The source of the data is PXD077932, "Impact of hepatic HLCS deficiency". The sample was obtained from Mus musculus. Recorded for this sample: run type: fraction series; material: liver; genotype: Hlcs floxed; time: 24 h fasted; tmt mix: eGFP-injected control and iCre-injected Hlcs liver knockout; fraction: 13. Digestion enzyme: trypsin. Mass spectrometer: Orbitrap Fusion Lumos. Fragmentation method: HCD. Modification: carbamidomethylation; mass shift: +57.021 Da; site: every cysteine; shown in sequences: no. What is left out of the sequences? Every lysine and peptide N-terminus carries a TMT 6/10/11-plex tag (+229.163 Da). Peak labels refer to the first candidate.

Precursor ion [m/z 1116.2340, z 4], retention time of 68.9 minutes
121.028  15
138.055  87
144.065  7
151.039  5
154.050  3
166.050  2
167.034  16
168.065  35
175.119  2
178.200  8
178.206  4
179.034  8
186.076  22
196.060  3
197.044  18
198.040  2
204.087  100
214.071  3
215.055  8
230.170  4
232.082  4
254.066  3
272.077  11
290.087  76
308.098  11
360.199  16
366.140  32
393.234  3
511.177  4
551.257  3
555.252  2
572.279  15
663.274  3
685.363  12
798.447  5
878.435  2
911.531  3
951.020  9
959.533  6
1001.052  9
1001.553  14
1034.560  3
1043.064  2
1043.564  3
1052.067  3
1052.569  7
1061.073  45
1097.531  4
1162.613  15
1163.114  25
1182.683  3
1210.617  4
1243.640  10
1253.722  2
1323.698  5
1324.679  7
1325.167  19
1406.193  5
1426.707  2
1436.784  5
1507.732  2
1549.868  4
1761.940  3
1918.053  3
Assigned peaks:
y1	175.119
y3	360.199
y5	572.279
y6	685.363
y7	798.447
y8	911.531
y11	1182.683
y12	1253.722
b1	393.234
y5-NH3	555.252
HexNAc fragment oxonium	138.055
HexNAc fragment oxonium	144.065
HexNAc-2H2O oxonium	168.065
HexNAc-H2O oxonium	186.076
HexNAc oxonium	204.087
NeuGc-H2O oxonium	290.087
NeuGc oxonium	308.098
HexHexNAc oxonium	366.140
Y0++	959.533
Y1++	1061.073
Y2++	1162.613
Y3++	1243.640
Y0	1918.053
cleaved tag	230.170
Y2++ iso1	1163.114
Peptide: YTGN[Glycan:HexNAc4Hex5NeuGc3]ASALLILPDQGR, probability 90%
Bond coverage: 9 of 15
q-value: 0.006
Source protein: Serine protease inhibitor A3K (Serpina3k, P07759)
Location: 267-282
Species: Mus musculus
Observed mass: 4460.907 Da
Order not shown by the fragments: T2-N4, S6-L8, P12-D13, Q14-G15